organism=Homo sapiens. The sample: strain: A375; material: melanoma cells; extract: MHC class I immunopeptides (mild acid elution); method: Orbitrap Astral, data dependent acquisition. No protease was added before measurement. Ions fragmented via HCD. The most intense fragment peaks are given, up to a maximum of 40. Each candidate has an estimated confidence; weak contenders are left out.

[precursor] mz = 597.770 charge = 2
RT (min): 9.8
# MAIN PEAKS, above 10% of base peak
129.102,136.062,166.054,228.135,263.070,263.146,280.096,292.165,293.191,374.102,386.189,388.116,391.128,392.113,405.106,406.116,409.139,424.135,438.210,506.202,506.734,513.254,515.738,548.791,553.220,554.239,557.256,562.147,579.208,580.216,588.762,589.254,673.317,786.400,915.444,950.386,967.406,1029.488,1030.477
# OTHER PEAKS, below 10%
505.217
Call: GGLSKDDIENM[Oxidation]
Est. probability: 99%
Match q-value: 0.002
From protein: Stress-70 protein, mitochondrial (HSPA9, P38646)
Protein positions: 551-561
Species: Homo sapiens
Precursor neutral mass: 1193.525 Da
Annotated peaks:
166.054 → y1
228.135 → b3
263.070 → y2-NH3
280.096 → y2
391.128 → y3-H2O
392.113 → y3-NH3
409.139 → y3
506.734 → b10-NH3^2
588.762 → precursor-H2O^2
589.254 → precursor-NH3^2
673.317 → b7
786.400 → b8
915.444 → b9
950.386 → y8-NH3
967.406 → y8
1029.488 → b10
1030.477 → b10 13C